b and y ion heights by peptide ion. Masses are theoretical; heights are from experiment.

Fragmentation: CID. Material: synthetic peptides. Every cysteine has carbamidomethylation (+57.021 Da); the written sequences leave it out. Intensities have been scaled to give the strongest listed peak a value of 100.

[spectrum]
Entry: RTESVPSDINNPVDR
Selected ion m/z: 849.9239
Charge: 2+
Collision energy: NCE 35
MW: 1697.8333
258.156, 2 <b2>
290.146, 1 <y2>
387.199, 4 <b3>
474.231, 4 <b4>
486.267, 7 <y4>
515.252, 1 <y9++>
550.273, 2 <b10++>
573.299, 13 <b5>
600.310, 6 <y5>
607.294, 3 <b11++>
655.820, 2 <b12++>
656.828, 1 <y12++>
714.353, 4 <y6>
721.350, 3 <y13++>
757.384, 4 <b7>
827.437, 100 <y7>
872.411, 79 <b8>
942.464, 3 <y8>
985.495, 4 <b9>
1029.496, 2 <y9>
1099.538, 7 <b10>
1126.549, 14 <y10>
1213.581, 12 <b11>
1225.617, 2 <y11>
1312.649, 13 <y12>
1441.692, 1 <y13>
1524.729, 44 <b14>
1542.740, 5 <y14>

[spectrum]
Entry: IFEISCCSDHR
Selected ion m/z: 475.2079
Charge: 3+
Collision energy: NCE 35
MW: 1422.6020
261.160, 12 <b2>
390.202, 15 <b3>
417.653, 2 <y6++>
461.169, 8 <y7++>
517.711, 11 <y8++>
582.232, 100 <y9++>
655.766, 35 <y10++>

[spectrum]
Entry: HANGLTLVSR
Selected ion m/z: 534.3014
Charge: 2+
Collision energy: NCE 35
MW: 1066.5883
175.119, 10 <y1>
209.103, 50 <b2>
262.151, 5 <y2>
288.179, 3 <y5++>
323.146, 5 <b3>
361.219, 5 <y3>
380.168, 3 <b4>
447.246, 2 <b9++>
465.772, 3 <y9++>
474.303, 8 <y4>
493.252, 15 <b5>
575.351, 18 <y5>
594.299, 3 <b6>
688.435, 5 <y6>
707.383, 3 <b7>
745.457, 40 <y7>
806.452, 5 <b8>
859.500, 100 <y8>
893.484, 3 <b9>
930.537, 33 <y9>

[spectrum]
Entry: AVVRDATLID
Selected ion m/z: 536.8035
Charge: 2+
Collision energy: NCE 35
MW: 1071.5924
247.129, 8 <y2>
360.213, 2 <y3>
413.743, 16 <b8++>
426.282, 2 <b4>
461.261, 10 <y4>
470.285, 100 <b9++>
612.346, 3 <b6>
713.394, 5 <b7>
826.478, 55 <b8>
902.494, 2 <y8>
939.562, 2 <b9>

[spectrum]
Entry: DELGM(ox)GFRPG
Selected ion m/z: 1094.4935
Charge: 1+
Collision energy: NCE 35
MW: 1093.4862
476.262, 2 <y4>
533.283, 5 <y5>
562.218, 2 <b5>
619.239, 2 <b6>
680.318, 2 <y6>
737.340, 3 <y7>
766.308, 2 <b7>
850.424, 45 <y8>
922.409, 20 <b8>
979.467, 100 <y9>
1019.461, 15 <b9>

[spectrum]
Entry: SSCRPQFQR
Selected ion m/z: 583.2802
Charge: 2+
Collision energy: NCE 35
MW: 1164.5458
175.071, 8 <b2>
303.178, 4 <y2>
335.102, 2 <b3>
338.182, 1 <y5++>
358.661, 3 <b6++>
416.233, 8 <y6++>
432.195, 4 <b7++>
450.246, 10 <y3>
491.203, 31 <b4>
496.248, 17 <y7++>
539.764, 6 <y8++>
578.305, 2 <y4>
675.357, 100 <y5>
716.314, 17 <b6>
863.383, 13 <b7>
991.489, 36 <y7>

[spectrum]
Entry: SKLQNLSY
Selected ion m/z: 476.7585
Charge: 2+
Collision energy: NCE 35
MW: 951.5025
182.081, 69 <y1>
216.134, 18 <b2>
229.142, 2 <b4++>
269.113, 51 <y2>
329.218, 6 <b3>
342.706, 3 <b6++>
382.197, 15 <y3>
386.222, 36 <b7++>
433.243, 2 <y7++>
457.277, 49 <b4>
496.240, 34 <y4>
571.320, 16 <b5>
624.299, 15 <y5>
684.404, 58 <b6>
737.383, 32 <y6>
771.436, 100 <b7>

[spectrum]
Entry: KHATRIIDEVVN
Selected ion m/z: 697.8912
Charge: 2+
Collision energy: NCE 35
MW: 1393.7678
232.129, 2 <y2>
460.240, 2 <y4>
468.275, 4 <b8++>
532.796, 5 <b9++>
565.314, 1 <y10++>
575.267, 3 <y5>
582.330, 34 <b10++>
594.347, 2 <b5>
631.864, 100 <b11++>
633.844, 25 <y11++>
688.351, 15 <y6>
707.431, 1 <b6>
820.515, 7 <b7>
935.542, 9 <b8>
1058.584, 2 <y9>
1064.585, 4 <b9>
1129.621, 5 <y10>
1163.653, 6 <b10>
1262.722, 2 <b11>
1266.680, 2 <y11>

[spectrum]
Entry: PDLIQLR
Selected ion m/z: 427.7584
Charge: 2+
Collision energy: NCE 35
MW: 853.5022
175.119, 7 <y1>
213.087, 46 <b2>
288.203, 14 <y2>
321.719, 2 <y5++>
326.171, 35 <b3>
416.262, 59 <y3>
439.255, 5 <b4>
529.346, 100 <y4>
567.314, 5 <b5>
642.430, 74 <y5>
680.398, 3 <b6>
757.457, 36 <y6>

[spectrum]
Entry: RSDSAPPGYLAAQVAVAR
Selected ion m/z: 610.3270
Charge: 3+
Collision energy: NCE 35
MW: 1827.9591
246.156, 8 <y2>
345.224, 45 <y3>
393.235, 2 <y8++>
416.262, 28 <y4>
449.777, 2 <y9++>
466.217, 8 <b9++>
515.330, 10 <y5>
517.237, 4 <b5>
522.759, 22 <b10++>
558.278, 31 <b11++>
559.819, 3 <y11++>
593.796, 23 <b12++>
643.389, 12 <y6>
656.872, 4 <y13++>
657.826, 16 <b13++>
707.360, 30 <b14++>
714.426, 13 <y7>
735.907, 1 <y15++>
742.878, 100 <b15++>
768.363, 2 <b8>
785.463, 12 <y8>
792.412, 30 <b16++>
793.420, 5 <y16++>
827.931, 15 <b17++>
898.547, 2 <y9>
931.427, 5 <b9>
1044.511, 2 <b10>

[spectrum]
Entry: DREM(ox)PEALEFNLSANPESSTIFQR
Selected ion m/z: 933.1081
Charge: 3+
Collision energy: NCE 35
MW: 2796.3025
303.178, 3 <y2>
450.246, 30 <y3>
479.719, 1 <b8++>
484.246, 2 <y8++>
532.772, 15 <y9++>
544.240, 3 <b9++>
548.213, 7 <b4>
563.330, 12 <y4>
589.794, 5 <y10++>
617.774, 5 <b10++>
625.312, 2 <y11++>
645.266, 1 <b5>
664.378, 14 <y5>
668.828, 3 <y12++>
674.796, 14 <b11++>
725.370, 5 <y13++>
731.338, 54 <b12++>
751.410, 16 <y6>
774.309, 16 <b6>
782.392, 6 <y14++>
810.372, 20 <b14++>
838.442, 20 <y7>
845.346, 11 <b7>
855.926, 6 <y15++>
867.394, 88 <b15++>
915.920, 32 <b16++>
920.447, 7 <y16++>
958.430, 13 <b8>
967.484, 7 <y8>
976.989, 4 <y17++>
980.441, 8 <b17++>
1012.508, 2 <y18++>
1023.957, 5 <b18++>
1064.537, 100 <y9>
1067.473, 11 <b19++>
1077.029, 2 <y19++>
1087.472, 16 <b9>
1117.997, 9 <b20++>
1125.556, 4 <y20++>
1174.539, 39 <b21++>
1178.580, 39 <y10>
1199.073, 2 <y21++>
1234.541, 11 <b10>
1248.073, 8 <b22++>
1249.617, 15 <y11>
1312.103, 7 <b23++>
1336.649, 17 <y12>
1348.584, 5 <b11>
1449.733, 2 <y13>
1461.668, 7 <b12>
1548.700, 2 <b13>
1563.776, 2 <y14>
1619.737, 6 <b14>
1733.780, 6 <b15>

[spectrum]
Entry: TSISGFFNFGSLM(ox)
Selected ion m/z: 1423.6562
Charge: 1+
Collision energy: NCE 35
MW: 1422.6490
570.259, 29 <y5>
593.293, 7 <b6>
684.302, 53 <y6>
740.361, 29 <b7>
831.371, 50 <y7>
854.404, 31 <b8>
978.439, 6 <y8>
1001.473, 77 <b9>
1035.460, 40 <y9>
1058.494, 46 <b10>
1122.492, 100 <y10>
1145.526, 23 <b11>
1235.577, 44 <y11>
1258.610, 73 <b12>
1322.609, 3 <y12>

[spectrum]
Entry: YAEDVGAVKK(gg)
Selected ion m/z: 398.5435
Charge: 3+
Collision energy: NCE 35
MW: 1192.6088
235.108, 52 <b2>
244.663, 9 <y3++>
261.156, 9 <y1>
280.182, 15 <y4++>
308.692, 18 <y5++>
358.227, 16 <y6++>
364.150, 6 <b3>
389.251, 20 <y2>
415.740, 9 <y7++>
467.237, 1 <b9++>
479.177, 18 <b4>
480.261, 100 <y8++>
488.319, 29 <y3>
515.780, 45 <y9++>
559.356, 18 <y4>
578.246, 7 <b5>
616.378, 30 <y5>
635.267, 13 <b6>
706.304, 6 <b7>
715.446, 4 <y6>
805.373, 1 <b8>
830.473, 2 <y7>

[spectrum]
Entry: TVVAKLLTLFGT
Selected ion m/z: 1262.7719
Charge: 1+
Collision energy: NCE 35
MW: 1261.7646
499.324, 3 <b5>
612.408, 14 <b6>
725.492, 21 <b7>
764.455, 1 <y7>
826.540, 21 <b8>
892.550, 4 <y8>
939.624, 76 <b9>
963.587, 3 <y9>
1062.656, 2 <y10>
1086.692, 100 <b10>
1143.714, 43 <b11>
1161.724, 1 <y11>